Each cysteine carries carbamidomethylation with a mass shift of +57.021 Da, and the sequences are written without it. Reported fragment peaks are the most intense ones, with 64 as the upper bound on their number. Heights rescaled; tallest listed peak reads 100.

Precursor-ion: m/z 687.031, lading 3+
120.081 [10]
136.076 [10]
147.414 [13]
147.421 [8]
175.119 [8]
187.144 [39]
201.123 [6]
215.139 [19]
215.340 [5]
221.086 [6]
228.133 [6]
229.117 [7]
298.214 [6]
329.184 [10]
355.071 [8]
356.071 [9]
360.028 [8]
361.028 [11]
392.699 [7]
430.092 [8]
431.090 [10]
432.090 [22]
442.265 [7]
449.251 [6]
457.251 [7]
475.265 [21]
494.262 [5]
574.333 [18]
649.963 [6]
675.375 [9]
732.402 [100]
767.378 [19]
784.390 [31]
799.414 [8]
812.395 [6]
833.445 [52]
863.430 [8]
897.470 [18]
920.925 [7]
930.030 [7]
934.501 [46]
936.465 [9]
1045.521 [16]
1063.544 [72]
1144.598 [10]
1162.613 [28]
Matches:
  TLNINNNIVETTGTVNSVR (near certain)
Formula: C85H147N27O32
Calculated monoisotopic mass: 2058.0705 Da
Matched intensity: 73%
Source protein: Uncharacterized protein LOC113495895 (LOC113495895, A0A7E5VRC4)
Location: 1556-1574
Order taken from the database: T1-L2, N16-V18
Assignments:
y1 175.12
y4 475.27
y5 574.33
y6 675.38
y7 732.40
y8 833.45
y9 934.50
y10 1063.54
y11 1162.61
b2 215.14
b3 329.18
b4 442.27
b7 784.39
b8 897.47
y4-H2O 457.25
y10-H2O 1045.52
y11-H2O 1144.60
b7-NH3 767.38
a2 187.14
int. TV 201.12
int. LN 228.13
int. VE 229.12

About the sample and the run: The study covers Spodoptera frugiperda and Trichoplusia ni. The sample: strain: High Five; material: cells; extract: tryptic peptides, high pH reversed-phase prefractionated; method: MaxQuant Andromeda peak list, HCD FTMS. Digested with trypsin. Note that fragments of known charge are reported as if singly charged.